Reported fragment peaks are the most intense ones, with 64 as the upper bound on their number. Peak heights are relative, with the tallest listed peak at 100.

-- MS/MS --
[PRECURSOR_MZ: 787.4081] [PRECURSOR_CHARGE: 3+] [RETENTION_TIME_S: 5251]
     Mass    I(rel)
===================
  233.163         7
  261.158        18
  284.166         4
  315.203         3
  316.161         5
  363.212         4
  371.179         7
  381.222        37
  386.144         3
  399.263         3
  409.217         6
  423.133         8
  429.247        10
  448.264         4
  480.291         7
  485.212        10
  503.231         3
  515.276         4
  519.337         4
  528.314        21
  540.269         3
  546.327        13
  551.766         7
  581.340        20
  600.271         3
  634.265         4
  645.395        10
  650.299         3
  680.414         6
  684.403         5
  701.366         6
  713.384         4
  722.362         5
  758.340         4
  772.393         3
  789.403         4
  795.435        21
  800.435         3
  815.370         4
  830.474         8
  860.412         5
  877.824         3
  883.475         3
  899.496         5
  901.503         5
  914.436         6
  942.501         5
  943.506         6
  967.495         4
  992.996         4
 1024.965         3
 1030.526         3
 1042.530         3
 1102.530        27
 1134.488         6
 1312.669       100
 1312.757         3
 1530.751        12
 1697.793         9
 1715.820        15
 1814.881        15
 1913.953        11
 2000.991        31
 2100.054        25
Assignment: FLVSVVGQSMPLC(+57.02)FDVTVPHK
Estimated confidence: 99%
Not ruled out: -
Mods: carbamidomethylation on C13
Molecular formula: C108H170N26O29S2
Calculated monoisotopic mass: 2359.2068 Da
Mass error: -1.9 ppm
Intensity explained: 77%
Order not shown by the fragments: F1-L2, G7-Q8, P11-L12, P19-K21
Peak assignments:
381.222 y3
480.291 y4
581.340 y5
680.414 y6
795.435 y7
942.501 y8
1102.530 y9
551.766 y9^2
1312.669 y11
722.362 y12^2
1530.751 y13
1715.820 y15
1814.881 y16
1913.953 y17
2000.991 y18
2100.054 y19
261.158 b2
546.327 b5
645.395 b6
830.474 b8
363.212 y3-H2O
1697.793 y15-H2O
429.247 b4-H2O
528.314 b5-H2O
684.403 b7-H2O
899.496 b9-H2O
1030.526 b10-H2O
233.163 a2
423.133 int C(+57.02)FD
943.506 y8+i

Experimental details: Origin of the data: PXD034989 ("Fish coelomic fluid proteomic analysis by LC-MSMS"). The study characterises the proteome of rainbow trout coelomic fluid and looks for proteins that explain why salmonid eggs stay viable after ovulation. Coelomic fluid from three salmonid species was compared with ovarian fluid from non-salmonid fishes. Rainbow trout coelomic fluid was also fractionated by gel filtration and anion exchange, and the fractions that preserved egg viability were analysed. Proteins were proteolysed with trypsin. Which instrument? timsTOF Pro.